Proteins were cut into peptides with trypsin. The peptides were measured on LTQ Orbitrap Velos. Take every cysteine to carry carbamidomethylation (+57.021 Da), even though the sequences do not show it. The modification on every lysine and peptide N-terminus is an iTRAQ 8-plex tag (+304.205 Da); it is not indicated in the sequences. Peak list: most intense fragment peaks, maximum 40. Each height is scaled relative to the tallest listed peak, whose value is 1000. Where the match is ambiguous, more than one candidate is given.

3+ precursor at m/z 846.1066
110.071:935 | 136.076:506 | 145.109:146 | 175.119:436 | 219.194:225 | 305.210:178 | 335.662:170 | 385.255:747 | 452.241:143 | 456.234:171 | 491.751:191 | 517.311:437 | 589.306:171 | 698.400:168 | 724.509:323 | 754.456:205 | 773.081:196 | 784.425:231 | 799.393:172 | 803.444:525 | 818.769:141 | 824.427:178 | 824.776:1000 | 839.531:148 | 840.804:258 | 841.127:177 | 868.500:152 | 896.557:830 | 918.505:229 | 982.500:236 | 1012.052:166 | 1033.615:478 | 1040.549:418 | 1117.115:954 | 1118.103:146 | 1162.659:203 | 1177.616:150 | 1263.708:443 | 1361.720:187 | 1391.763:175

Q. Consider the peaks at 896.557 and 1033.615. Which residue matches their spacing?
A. The spacing comes out at 137.058. That corresponds to histidine (H), residue mass 137.059.

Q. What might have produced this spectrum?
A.
* M[Oxidation]AM[Oxidation]LQAYQTEHGDLLIPIR (confidence 0.99)

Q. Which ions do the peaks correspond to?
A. 175.119 (y1 +R), 385.255 (y3 +PI), 724.509 (y6 +LLI), 839.531 (y7 +D), 896.557 (y8 +G), 1033.615 (y9 +H), 517.311 (y9++), 1162.659 (y10 +E), 1263.708 (y11 +T), 1391.763 (y12 +Q), 982.500 (b6), 918.505 (b6-CH4SO), 824.776 (precursor-CH4SO+++), 110.071 (imm H), 136.076 (imm Y), 305.210 (cleaved tag)

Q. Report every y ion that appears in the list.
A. y1, y3, y6, y7, y8, y9, y10, y11 and y12.